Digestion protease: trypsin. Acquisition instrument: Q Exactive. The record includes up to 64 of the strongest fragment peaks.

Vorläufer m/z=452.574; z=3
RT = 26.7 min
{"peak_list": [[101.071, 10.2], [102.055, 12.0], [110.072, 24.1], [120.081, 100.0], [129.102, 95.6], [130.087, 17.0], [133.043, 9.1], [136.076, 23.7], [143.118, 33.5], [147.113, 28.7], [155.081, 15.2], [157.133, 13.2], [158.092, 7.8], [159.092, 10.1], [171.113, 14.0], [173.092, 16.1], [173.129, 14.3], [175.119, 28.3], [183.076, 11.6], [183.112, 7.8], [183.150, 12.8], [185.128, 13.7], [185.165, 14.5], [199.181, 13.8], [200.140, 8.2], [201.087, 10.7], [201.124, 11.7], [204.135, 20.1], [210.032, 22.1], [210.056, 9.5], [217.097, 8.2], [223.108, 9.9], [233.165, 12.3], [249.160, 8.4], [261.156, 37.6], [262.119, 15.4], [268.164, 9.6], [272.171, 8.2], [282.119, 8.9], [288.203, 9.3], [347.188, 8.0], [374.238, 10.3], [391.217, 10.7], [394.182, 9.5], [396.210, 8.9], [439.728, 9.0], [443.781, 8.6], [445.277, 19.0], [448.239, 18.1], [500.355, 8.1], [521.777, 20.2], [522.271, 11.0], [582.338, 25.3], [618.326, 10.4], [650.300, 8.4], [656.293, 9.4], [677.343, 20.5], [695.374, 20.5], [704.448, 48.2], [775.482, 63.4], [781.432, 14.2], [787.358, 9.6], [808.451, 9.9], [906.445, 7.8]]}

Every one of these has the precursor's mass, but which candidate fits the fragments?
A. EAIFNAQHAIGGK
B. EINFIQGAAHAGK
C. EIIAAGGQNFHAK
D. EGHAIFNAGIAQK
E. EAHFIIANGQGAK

A, peptide EAIFNAQHAIGGK. How many b and y ions match? 11 for A, 2 for B, 1 for C, 1 for D and 2 for E.

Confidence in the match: 0.99
Peak assignments:
| m/z | ion |
|---|---|
| 101.071 | immonium Q |
| 102.055 | a1 |
| 110.072 | immonium H |
| 120.081 | immonium F |
| 129.102 | y1-H2O |
| 130.087 | y1-NH3 |
| 147.113 | y1 |
| 173.092 | a2 |
| 183.076 | b2-H2O |
| 201.087 | b2 |
| 204.135 | y2 |
| 261.156 | y3 |
| 347.188 | y7-NH3++ |
| 374.238 | y4 |
| 391.217 | y8++ |
| 439.728 | y9-NH3++ |
| 445.277 | y5 |
| 448.239 | y9++ |
| 521.777 | y10++ |
| 582.338 | y6 |
| 781.432 | y8 |